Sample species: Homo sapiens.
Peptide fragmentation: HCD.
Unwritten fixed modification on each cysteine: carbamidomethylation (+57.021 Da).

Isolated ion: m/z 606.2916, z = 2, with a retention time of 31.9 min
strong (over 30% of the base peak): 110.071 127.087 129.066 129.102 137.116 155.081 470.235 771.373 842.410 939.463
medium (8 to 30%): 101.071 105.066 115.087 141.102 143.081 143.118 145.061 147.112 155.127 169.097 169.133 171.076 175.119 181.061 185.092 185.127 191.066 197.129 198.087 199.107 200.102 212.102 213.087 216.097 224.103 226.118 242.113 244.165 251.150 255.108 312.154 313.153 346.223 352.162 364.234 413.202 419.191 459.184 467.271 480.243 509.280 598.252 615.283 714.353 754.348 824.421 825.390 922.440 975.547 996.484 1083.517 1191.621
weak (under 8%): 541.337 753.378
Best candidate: GASGPAGVRGPNGD
Estimated probability: 0.99
Alternatives: n/a
Modifications: none
Matched intensity: 56%
Bond coverage: 9 of 13
Protein: Collagen alpha-2(I) chain (COL1A2, P08123)
Residues: 424-437
Taxon: Homo sapiens
Precursor neutral mass: 1210.569 Da
Residues the ladder does not order: G1-A2, G10-N12, G13-D14
Fragment assignments: a2 101.07, internal GP-CO 127.09, b2 129.07, internal PA-CO 141.10, internal SG 145.06, internal GP 155.08, internal PA 169.10, y2 191.07, b3-H2O 198.09, internal PN 212.10, b3 216.10, internal SGP-H2O 224.10, internal GPA 226.12, internal SGP 242.11, b4-H2O 255.11, internal ASGP 313.15, b5-H2O 352.16, y5 459.18, y10++ 470.24, y6-NH3 598.25, y6 615.28, y7 714.35, y8-NH3 754.35, y8 771.37, y9-NH3 825.39, y9 842.41, y10-NH3 922.44, y10 939.46, y11 996.48, y12 1083.52